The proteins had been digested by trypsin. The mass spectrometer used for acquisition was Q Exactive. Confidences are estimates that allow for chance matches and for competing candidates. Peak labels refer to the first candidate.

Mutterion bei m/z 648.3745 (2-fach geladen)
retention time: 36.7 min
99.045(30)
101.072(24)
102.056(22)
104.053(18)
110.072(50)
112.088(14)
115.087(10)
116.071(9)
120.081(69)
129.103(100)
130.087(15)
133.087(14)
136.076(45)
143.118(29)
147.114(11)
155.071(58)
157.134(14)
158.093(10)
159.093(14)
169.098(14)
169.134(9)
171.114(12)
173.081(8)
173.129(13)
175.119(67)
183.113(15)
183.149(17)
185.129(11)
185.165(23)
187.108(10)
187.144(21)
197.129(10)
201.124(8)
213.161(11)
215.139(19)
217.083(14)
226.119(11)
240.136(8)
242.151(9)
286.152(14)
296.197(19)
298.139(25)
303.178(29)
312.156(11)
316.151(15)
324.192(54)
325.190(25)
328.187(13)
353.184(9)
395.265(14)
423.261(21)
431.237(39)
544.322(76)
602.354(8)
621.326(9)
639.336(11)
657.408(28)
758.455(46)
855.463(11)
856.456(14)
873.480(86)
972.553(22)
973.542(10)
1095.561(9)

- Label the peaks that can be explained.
  101.072: imm. Q; 112.088: imm. R-NH3; 158.093: y1-NH3; 175.119: y1; 183.113: a2; 286.152: y2-NH3; 296.197: a3; 298.139: VDT-H2O internal; 303.178: y2; 316.151: VDT internal; 324.192: b3; 328.187: IVD internal; 395.265: a4; 423.261: b4; 431.237: y3; 544.322: y4; 621.326: b6-H2O; 639.336: b6; 657.408: y5; 758.455: y6; 855.463: y7-H2O; 856.456: y7-NH3; 873.480: y7; 972.553: y8

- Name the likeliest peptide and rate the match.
  (-17.03)-QVIVDTILQQR - secure, 99%